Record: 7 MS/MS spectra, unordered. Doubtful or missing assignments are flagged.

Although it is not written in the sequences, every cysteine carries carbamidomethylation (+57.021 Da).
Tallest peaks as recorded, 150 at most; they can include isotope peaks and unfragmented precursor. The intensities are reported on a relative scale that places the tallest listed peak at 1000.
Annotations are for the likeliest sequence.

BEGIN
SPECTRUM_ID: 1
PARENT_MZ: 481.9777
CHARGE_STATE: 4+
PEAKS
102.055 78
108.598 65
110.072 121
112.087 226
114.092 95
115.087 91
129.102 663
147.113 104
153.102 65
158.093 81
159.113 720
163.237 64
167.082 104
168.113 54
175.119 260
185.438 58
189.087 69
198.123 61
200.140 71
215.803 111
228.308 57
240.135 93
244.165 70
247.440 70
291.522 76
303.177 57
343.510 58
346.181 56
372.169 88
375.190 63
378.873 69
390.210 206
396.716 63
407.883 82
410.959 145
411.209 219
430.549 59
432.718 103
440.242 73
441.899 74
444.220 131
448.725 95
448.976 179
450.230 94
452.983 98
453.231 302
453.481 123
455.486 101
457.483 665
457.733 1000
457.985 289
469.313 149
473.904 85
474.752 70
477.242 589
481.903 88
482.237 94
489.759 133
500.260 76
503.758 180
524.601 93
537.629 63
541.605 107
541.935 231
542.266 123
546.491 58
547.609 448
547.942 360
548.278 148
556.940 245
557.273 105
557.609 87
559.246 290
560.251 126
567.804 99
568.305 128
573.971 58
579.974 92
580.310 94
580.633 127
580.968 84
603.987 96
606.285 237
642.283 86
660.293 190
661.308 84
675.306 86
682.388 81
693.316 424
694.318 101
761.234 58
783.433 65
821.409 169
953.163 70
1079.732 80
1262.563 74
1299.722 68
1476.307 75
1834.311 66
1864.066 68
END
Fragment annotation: imm(E) 102.055; imm(H) 110.072; imm(R-NH3) 112.087; y1-NH3 158.093; y1 175.119; y2 303.177; y3 390.210; y7++ 411.209; prec-H3PO4++++ 457.483; prec-H3PO4++++ M+1 457.733; prec-H3PO4++++ M+2 457.985; y4 477.242; b9-H3PO4++ 503.758; y13+++ 524.601; b10-H3PO4++ 567.804; b10-H3PO4++ M+1 568.305; y5 606.285; y6-H2O 675.306; y6 693.316; y6 M+1 694.318; y7 821.409
Ranking:
- S[Phospho]VSKEREHAKSESSQR	60%
- SVS[Phospho]KEREHAKSESSQR	40%
Too few site-determining ions to place the modification firmly.
Organism: Homo sapiens
Precursor neutral mass: 1923.882 Da

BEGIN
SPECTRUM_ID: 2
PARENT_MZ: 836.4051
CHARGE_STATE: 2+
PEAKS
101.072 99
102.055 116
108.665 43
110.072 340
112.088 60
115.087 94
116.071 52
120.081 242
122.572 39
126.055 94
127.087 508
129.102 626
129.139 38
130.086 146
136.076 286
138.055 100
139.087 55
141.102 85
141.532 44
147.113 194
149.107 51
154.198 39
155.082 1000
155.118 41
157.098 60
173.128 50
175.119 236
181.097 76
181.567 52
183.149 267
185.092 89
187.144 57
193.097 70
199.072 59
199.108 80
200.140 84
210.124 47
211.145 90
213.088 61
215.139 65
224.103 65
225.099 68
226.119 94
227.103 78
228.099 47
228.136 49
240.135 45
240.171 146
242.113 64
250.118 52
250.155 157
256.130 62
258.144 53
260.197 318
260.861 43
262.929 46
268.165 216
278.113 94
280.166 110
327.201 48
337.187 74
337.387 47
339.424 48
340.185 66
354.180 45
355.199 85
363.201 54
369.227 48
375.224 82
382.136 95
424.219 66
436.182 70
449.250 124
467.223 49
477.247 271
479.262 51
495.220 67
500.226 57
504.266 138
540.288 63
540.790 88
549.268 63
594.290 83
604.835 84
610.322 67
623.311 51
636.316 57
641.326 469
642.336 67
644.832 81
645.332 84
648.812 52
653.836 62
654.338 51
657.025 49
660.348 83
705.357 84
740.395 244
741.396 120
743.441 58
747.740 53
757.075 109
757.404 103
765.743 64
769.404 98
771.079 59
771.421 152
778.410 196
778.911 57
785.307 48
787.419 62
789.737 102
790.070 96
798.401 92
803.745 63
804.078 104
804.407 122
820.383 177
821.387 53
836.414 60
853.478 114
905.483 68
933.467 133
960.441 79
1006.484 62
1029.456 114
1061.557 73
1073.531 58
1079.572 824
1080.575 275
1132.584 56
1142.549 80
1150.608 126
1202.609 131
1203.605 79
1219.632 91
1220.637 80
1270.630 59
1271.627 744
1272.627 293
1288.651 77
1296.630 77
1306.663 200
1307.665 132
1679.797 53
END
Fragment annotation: imm(E) 102.055; imm(H) 110.072; a2 127.087; y1-H2O 129.102; y1-NH3 130.086; y1 147.113; b2 155.082; int. PL-CO 183.149; int. PE-CO 199.108; int. PL 211.145; int. PE 227.103; a3 240.171; b3-H2O 250.155; y2 260.197; b3 268.165; a4 327.201; b4-H2O 337.187; int. PEI 340.185; b4 355.199; y3 375.224; int. HED 382.136; b5-H3PO4 424.219; int. EIVH 479.262; int. HEDL 495.220; y4 504.266; y9++ 540.288; y11-H3PO4++ 610.322; y5-H2O 623.311; y5 641.326; y5 M+1 642.336; y12-H3PO4++ 653.836; y12-H3PO4++ M+1 654.338; int. PEIVHE 705.357; y6 740.395; y6 M+1 741.396; prec-H3PO4++ 787.419; prec++ 836.414; y7 853.478; y9-H2O 1061.557; y9 1079.572; y9 M+1 1080.575; y10 1150.608; y11-H3PO4 1219.632; y11-H3PO4 M+1 1220.637; y12-H3PO4 1306.663; y12-H3PO4 M+1 1307.665
Ranking:
- GPLSS[Phospho]APEIVHEDLK	98%
Formula: C70H115N18O27P
Calculated monoisotopic mass: 1670.7917 Da
Cleavages seen: 12 of 14
Organism: Homo sapiens
Precursor neutral mass: 1670.796 Da

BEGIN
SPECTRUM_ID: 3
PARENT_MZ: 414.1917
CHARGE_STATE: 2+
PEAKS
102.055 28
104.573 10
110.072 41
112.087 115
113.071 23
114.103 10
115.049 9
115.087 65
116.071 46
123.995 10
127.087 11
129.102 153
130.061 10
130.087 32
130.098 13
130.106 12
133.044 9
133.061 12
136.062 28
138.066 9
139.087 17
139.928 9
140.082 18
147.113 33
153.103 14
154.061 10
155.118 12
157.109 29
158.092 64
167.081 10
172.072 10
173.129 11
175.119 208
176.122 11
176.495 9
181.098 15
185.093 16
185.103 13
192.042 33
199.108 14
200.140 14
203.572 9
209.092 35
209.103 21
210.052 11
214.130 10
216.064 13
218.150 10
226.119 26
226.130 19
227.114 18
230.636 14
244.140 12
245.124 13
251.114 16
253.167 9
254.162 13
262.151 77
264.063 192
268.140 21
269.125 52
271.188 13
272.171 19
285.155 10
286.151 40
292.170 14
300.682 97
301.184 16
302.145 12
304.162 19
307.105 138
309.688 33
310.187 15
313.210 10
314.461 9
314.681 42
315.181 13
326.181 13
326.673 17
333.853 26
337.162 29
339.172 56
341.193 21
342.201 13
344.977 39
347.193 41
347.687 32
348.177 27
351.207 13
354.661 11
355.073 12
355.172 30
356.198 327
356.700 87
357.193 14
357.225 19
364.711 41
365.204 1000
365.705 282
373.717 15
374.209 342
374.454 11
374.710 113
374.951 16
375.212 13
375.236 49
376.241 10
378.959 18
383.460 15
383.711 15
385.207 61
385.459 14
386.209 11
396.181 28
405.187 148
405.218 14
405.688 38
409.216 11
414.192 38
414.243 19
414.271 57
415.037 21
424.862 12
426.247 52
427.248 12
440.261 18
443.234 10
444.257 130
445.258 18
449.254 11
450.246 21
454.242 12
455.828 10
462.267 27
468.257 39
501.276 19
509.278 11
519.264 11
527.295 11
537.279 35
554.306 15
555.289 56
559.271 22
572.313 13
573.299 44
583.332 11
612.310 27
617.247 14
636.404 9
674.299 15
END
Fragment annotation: -
Ranking: no peptide assigned
Precursor neutral mass: 826.369 Da

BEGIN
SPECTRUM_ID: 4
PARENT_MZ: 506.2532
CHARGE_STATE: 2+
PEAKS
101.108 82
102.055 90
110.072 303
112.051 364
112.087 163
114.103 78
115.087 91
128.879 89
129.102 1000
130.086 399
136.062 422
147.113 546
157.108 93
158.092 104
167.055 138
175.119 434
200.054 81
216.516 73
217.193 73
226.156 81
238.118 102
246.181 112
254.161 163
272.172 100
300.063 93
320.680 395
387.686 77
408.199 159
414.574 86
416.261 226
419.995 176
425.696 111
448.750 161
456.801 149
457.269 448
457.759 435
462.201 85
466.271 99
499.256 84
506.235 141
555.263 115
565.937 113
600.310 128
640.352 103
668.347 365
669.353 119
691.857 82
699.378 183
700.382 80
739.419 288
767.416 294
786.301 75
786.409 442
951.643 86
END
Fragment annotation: -
Ranking: not identified
Precursor neutral mass: 1010.492 Da

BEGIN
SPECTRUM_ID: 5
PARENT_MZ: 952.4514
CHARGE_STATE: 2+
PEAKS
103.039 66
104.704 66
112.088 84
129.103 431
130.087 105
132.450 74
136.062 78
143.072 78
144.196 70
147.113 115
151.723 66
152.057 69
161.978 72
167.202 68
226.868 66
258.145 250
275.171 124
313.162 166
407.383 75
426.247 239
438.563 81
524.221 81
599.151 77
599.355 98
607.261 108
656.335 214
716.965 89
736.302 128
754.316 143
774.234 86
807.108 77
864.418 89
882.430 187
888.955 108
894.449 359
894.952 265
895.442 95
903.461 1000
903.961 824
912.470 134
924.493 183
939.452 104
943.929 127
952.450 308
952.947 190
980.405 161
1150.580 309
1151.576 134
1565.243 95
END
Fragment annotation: imm(R-NH3) 112.088; y1-H2O 129.103; y1-NH3 130.087; y1 147.113; y2-NH3 258.145; y2 275.171; b3-H3PO4 313.162; b4-H3PO4 426.247; b4 524.221; y5 599.355; b5-H2O 607.261; b6-H3PO4 656.335; b6-H2O 736.302; b6 754.316; b8-H3PO4 882.430; prec-H3PO4++ 903.461; prec-H3PO4++ M+1 903.961; y9 924.493; b9-H3PO4 939.452; prec-NH3++ 943.929; prec++ 952.450; prec++ M+1 952.947; b8 980.405; y11 1150.580; y11 M+1 1151.576
Ranking:
- RS[Phospho]SITEPEGPNGPNIQK	50%
- RSS[Phospho]ITEPEGPNGPNIQK	50%
Too few site-determining ions to place the modification firmly.
Organism: Homo sapiens
Precursor neutral mass: 1902.888 Da

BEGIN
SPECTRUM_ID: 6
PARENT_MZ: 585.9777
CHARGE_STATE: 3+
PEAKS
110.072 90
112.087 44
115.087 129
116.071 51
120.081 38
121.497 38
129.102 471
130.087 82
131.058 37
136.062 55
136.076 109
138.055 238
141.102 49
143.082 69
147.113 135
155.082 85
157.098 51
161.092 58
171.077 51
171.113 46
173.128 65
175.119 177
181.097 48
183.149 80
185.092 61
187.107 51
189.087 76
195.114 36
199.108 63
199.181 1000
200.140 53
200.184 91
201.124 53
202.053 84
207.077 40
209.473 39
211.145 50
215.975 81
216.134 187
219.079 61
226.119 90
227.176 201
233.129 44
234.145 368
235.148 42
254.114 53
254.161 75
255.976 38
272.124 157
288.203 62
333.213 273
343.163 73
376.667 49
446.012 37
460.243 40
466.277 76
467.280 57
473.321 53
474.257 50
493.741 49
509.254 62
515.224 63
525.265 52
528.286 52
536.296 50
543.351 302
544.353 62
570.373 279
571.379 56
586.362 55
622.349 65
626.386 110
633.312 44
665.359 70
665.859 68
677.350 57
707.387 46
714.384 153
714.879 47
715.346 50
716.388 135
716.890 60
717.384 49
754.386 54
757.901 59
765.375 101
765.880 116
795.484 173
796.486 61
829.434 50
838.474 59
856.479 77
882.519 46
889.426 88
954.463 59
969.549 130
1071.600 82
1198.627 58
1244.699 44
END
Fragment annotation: y1-H2O 129.102; y1-NH3 130.087; y1 147.113; a2 199.181; a2 M+1 200.184; y2-H2O 216.134; b2 227.176; y2 234.145; y2 M+1 235.148; y3 333.213; y5 543.351; y5 M+1 544.353; y12-H3PO4++ 622.349; y6-H3PO4 626.386; y14-H3PO4++ 716.388; y14-H3PO4++ M+1 716.890; y14-H3PO4++ M+2 717.384; y14++ 765.375; y14++ M+1 765.880; y8-H3PO4 856.479; y8 954.463; y10-H3PO4 1071.600
Ranking:
- IISTTASKTET[Phospho]PIVSK	90%
- IISTTASKT[Phospho]ETPIVSK	5%
Too few site-determining ions to place the modification firmly.
Formula: C73H131N18O29P
Calculated monoisotopic mass: 1754.9067 Da
Cleavages seen: 6 of 15
Organism: Homo sapiens
Precursor neutral mass: 1754.911 Da

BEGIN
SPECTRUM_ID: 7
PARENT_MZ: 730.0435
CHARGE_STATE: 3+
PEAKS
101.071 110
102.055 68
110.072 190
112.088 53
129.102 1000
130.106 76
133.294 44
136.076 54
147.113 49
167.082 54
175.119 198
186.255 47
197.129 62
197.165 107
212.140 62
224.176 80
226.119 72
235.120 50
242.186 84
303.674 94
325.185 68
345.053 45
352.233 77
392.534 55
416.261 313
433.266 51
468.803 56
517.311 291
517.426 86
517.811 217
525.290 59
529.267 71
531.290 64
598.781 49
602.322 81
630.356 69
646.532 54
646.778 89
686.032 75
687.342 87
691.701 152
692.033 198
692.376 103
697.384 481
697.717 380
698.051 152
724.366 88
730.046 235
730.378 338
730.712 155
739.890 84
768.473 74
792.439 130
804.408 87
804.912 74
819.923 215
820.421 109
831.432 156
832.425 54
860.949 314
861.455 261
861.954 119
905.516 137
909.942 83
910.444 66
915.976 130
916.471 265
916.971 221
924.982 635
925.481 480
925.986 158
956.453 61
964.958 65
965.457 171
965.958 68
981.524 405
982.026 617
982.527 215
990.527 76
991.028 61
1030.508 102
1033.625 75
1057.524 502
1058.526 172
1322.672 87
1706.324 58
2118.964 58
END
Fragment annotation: imm(Q) 101.071; imm(E) 102.055; imm(R-NH3) 112.088; y1 175.119; int. PV 197.129; b2-H2O 224.176; b2 242.186; b3-H2O 352.233; y3 416.261; b7++ 433.266; b9-H3PO4++ 517.311; b9-H3PO4++ M+1 517.811; y9++ 529.267; y4 531.290; y5 602.322; b11-H3PO4++ 630.356; y17+++ 687.342; prec-H3PO4+++ 697.384; prec-H3PO4+++ M+1 697.717; prec-H3PO4+++ M+2 698.051; prec-NH3+++ 724.366; prec+++ 730.046; prec+++ M+1 730.378; prec+++ M+2 730.712; y13-H3PO4++ 739.890; b6 768.473; y14-H3PO4++ 804.408; y14-H3PO4++ M+1 804.912; y7 831.432; y7 M+1 832.425; y15-H3PO4++ 860.949; y15-H3PO4++ M+1 861.455; y15-H3PO4++ M+2 861.954; y15++ 909.942; y15++ M+1 910.444; y16-H3PO4++ 924.982; y16-H3PO4++ M+1 925.481; y16-H3PO4++ M+2 925.986; y16-H2O++ 964.958; y16-NH3++ 965.457; y16-NH3++ M+1 965.958; y17-H3PO4++ 981.524; y17-H3PO4++ M+1 982.026; y17-H3PO4++ M+2 982.527; y17++ 1030.508; y9 1057.524; y9 M+1 1058.526; y12-H3PO4 1322.672
Ranking:
- KLQLERPVS[Phospho]PETQADLQR	99%
Formula: C90H155N28O33P
Calculated monoisotopic mass: 2187.1049 Da
Cleavages seen: 11 of 17
Organism: Homo sapiens
Precursor neutral mass: 2187.109 Da

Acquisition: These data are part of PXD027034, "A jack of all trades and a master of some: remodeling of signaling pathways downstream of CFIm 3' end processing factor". The sample was obtained from Homo sapiens. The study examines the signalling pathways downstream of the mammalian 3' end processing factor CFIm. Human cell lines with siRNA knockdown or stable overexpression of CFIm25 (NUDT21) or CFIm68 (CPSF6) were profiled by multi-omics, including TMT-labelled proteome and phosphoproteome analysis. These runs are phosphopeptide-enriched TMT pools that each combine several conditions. MS/MS acquired on Q Exactive HF.